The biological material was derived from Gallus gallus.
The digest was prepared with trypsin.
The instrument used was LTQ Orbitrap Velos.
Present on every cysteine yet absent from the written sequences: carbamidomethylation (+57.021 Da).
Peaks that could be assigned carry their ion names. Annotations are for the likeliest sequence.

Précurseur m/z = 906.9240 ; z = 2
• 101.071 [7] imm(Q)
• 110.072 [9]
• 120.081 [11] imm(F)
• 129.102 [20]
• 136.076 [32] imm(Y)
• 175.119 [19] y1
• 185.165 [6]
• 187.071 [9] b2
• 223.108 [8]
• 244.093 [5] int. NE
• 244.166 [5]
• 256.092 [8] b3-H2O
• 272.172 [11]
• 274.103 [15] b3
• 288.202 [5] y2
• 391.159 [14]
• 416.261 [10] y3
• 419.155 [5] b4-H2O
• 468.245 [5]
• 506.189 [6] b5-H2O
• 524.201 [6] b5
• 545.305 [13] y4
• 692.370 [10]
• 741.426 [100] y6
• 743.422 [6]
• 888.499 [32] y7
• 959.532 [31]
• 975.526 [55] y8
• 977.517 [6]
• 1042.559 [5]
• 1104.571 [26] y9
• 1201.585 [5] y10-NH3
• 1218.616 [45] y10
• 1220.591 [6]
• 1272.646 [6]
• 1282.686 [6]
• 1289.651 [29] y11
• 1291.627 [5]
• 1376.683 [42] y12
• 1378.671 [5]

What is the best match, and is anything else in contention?
ADSYSANESFPVEQLR
Probability correct: 99%

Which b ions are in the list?
b2, b3 and b5.

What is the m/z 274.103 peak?
The signal at m/z 274.103 corresponds to b3, namely the first 3 residues (ADS), charge 1+.

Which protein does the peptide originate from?
Centromere protein I (CENPI, Q8AYS7), residues 320 to 335.